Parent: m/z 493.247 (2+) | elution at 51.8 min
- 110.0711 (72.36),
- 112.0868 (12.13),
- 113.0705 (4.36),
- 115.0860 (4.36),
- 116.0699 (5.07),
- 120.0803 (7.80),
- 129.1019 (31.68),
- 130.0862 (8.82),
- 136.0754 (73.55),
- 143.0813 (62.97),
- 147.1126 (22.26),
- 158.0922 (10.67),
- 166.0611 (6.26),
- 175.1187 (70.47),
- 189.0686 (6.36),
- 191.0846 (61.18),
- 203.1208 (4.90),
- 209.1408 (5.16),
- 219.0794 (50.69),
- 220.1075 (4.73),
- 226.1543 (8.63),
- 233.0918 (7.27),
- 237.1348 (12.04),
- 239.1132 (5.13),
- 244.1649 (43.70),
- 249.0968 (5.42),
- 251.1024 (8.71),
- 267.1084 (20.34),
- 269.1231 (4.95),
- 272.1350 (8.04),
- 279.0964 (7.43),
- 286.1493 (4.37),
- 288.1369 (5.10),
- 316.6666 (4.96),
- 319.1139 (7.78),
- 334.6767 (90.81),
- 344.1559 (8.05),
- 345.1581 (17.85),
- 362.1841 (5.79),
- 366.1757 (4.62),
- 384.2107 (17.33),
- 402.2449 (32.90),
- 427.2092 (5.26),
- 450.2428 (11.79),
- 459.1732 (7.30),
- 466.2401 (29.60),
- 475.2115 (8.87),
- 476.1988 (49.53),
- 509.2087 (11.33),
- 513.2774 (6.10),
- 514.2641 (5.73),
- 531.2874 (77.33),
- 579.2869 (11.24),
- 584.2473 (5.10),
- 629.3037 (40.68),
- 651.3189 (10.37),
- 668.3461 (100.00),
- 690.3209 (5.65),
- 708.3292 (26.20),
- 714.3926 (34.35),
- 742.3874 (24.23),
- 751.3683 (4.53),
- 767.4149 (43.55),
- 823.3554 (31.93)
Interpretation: SMVHELNR
ID confidence: 0.99
Close rivals: nothing close
Mods: none; Matched intensity: 52%; Bond coverage: 5 of 7; Neutral mass: 984.479 Da
Matched peaks:
| m/z | ion |
|---|---|
| 110.0711 | imm. H |
| 112.0868 | imm. R-17 |
| 158.0922 | y1-17 |
| 175.1187 | y1 |
| 191.0846 | a2 |
| 209.1408 | int VH-28 |
| 219.0794 | b2 |
| 237.1348 | int VH |
| 239.1132 | int HE-28 |
| 249.0968 | int HE-18 |
| 267.1084 | int HE |
| 272.1350 | y2-17 |
| 334.6767 | y5(2+) |
| 366.1757 | int VHE |
| 384.2107 | y6(2+) |
| 402.2449 | y3 |
| 513.2774 | y4-18 |
| 514.2641 | y4-17 |
| 531.2874 | y4 |
| 584.2473 | b5 |
| 651.3189 | y5-17 |
| 668.3461 | y5 |
| 767.4149 | y6 |

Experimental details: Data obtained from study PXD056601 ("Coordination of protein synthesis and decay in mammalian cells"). Material from Mus musculus was analysed. Cleaved with trypsin. MS2 spectra: HCD, acquired on Orbitrap Exploris 480.